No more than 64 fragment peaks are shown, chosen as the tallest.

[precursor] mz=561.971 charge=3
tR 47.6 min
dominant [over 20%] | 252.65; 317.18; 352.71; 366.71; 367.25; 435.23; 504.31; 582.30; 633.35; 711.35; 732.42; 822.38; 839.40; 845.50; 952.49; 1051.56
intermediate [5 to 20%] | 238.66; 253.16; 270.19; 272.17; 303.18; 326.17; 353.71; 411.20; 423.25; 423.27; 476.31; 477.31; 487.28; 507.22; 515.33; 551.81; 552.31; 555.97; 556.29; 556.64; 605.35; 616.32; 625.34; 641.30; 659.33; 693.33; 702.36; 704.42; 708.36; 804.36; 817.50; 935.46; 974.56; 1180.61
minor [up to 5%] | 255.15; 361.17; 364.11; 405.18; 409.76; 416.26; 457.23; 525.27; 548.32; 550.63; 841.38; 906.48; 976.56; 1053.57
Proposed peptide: RIPHN[+0.9840]ILQEFYPR (probable, 95%)
Mods: deamidation on N5
Matched intensity: 66%
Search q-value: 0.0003
Order not fixed by the main ion series: R1-I2, N5-I6, P12-R13
Assigned peaks:
272.17,y2
435.23,y3
582.30,y4
711.35,y5
839.40,y6
952.49,y7
1180.61,y9
659.33,y10^2+
270.19,b2
367.25,b3
504.31,b4
252.65,b4^2+
732.42,b6
366.71,b6^2+
845.50,b7
423.25,b7^2+
487.28,b8^2+
551.81,b9^2+
625.34,b10^2+
255.15,y2-17
693.33,y5-18
822.38,y6-17
411.20,y6-18^2+
935.46,y7-17
616.32,b10-18^2+
476.31,a4
704.42,a6
817.50,a7
555.97,parent-18^3+
556.29,parent-17^3+
405.18,QEF internal

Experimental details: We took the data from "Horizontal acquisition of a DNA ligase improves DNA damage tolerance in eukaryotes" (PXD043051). The sample was taken from Adineta vaga. Experimental condition: material: whole animal soluble protein extract. Digest: trypsin. Acquisition was done on timsTOF Pro.